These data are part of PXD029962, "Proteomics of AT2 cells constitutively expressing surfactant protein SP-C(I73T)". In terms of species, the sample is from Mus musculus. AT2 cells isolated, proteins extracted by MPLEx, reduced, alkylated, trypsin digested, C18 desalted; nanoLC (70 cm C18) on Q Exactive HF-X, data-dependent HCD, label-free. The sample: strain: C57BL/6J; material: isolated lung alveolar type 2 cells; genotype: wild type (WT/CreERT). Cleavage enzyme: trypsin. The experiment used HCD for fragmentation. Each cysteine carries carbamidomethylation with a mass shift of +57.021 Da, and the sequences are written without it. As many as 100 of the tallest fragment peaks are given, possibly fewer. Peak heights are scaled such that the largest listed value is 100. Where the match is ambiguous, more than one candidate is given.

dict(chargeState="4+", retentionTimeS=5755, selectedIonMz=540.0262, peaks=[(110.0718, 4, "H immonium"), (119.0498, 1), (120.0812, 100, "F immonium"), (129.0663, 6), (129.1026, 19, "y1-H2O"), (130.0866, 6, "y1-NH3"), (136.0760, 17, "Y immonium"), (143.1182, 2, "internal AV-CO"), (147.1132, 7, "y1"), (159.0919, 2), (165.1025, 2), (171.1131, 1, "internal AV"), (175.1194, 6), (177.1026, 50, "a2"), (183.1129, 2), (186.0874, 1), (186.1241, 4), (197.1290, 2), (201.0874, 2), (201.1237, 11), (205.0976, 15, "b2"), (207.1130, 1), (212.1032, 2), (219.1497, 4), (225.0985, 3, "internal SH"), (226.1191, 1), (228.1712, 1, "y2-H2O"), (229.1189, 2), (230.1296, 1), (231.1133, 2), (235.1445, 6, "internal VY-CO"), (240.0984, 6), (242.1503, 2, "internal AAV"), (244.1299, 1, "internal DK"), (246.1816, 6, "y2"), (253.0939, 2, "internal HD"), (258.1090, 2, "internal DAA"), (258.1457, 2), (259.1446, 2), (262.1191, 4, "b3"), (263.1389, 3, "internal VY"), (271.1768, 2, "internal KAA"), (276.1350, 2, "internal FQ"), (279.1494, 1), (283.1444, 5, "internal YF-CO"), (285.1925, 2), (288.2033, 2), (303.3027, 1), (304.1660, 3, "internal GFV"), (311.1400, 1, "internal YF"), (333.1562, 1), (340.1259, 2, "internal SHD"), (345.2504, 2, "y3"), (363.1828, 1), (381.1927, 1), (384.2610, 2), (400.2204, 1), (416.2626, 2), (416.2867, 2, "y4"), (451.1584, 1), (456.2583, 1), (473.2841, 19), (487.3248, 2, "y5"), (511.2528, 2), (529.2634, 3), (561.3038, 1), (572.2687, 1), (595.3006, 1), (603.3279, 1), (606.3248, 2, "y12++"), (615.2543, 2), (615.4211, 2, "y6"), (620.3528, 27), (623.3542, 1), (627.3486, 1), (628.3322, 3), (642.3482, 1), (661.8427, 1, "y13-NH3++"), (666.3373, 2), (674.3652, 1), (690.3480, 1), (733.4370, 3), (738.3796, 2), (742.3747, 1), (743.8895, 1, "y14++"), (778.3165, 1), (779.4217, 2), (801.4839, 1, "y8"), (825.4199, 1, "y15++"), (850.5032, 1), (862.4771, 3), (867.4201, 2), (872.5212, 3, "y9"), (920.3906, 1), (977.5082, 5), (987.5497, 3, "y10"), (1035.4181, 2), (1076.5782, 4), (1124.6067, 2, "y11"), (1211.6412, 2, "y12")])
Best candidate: GFGFVYFQSHDAADKAAVVK
Match probability: 99%
Molecular formula: C101H145N25O28
Calculated monoisotopic mass: 2156.0691 Da
Mass error: +3.1 ppm
Matched intensity: 62%
Cleavages seen: 15 of 19
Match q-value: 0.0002
Protein: Heterogeneous nuclear ribonucleoprotein A0 (Hnrnpa0, Q9CX86)
Position in protein: 140-159
Species: Mus musculus
Observed mass: 2156.076 Da